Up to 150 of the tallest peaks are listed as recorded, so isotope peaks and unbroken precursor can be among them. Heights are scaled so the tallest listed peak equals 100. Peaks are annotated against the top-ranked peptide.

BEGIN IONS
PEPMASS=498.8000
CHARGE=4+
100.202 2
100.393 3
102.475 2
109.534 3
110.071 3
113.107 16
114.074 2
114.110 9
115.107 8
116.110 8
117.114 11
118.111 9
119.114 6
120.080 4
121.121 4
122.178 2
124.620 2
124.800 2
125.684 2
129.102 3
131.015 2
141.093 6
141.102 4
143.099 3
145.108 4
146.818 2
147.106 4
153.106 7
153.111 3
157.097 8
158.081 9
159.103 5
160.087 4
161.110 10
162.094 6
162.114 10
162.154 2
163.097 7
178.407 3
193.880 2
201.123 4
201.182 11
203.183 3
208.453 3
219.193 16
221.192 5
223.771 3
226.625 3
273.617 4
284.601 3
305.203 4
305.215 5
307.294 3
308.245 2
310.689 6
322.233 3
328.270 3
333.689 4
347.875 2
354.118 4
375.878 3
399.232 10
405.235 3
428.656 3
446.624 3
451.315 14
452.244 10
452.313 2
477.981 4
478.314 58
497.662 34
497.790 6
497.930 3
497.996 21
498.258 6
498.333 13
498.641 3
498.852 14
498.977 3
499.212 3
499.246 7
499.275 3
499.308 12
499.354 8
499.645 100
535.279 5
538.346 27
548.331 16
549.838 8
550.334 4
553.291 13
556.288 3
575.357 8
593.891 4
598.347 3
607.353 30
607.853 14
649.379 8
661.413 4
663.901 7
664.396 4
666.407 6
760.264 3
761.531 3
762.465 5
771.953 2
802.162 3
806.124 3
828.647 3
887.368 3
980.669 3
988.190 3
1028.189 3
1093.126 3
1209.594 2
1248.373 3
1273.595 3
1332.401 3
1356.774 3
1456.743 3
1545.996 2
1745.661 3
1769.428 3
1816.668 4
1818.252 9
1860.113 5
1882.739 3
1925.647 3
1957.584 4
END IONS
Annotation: reporter (113.11), reporter (114.11), reporter (115.11), reporter (116.11), reporter (117.11), reporter (118.11), reporter (119.11), reporter (121.12), whole tag (305.22), y1 (451.32), b1 (452.24), y1 13C (452.31), b2-H2O (535.28), y2 (538.35), b4^2+ (549.84), b4^2+ 13C (550.33), b2 (553.29), b5-H2O^2+ (598.35), b5^2+ (607.35), b5^2+ 13C (607.85), y3-NH3 (649.38), internal IK[+304.2054]D (661.41), b6^2+ (663.90), b6^2+ 13C (664.40), y3 (666.41), y4-NH3 (762.47)
Ranked matches: {"[+304.2054]-M[+15.9949]TIK[+304.2054]DLQSK[+304.2054]": 0.99}
Modified residues: an iTRAQ 8-plex tag on the N-terminus, oxidation on M1, an iTRAQ 8-plex tag on K4 and an iTRAQ 8-plex tag on K9
Formula: C66[13C]21H154N21[15N]3O25S
Error: -7.2 ppm
Matched intensity: 27%
Backbone bonds with an ion: 7 of 8
Observed mass: 1991.171 Da
Order not shown by the fragments: I3-K4

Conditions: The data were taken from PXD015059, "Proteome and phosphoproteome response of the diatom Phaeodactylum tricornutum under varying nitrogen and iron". Species of origin: Phaeodactylum tricornutum. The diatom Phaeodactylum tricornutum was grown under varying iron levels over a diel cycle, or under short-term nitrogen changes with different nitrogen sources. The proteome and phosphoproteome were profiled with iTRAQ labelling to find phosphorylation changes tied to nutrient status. Experimental condition: material: cells; fraction: fraction 4. Data acquired on LTQ Orbitrap Velos.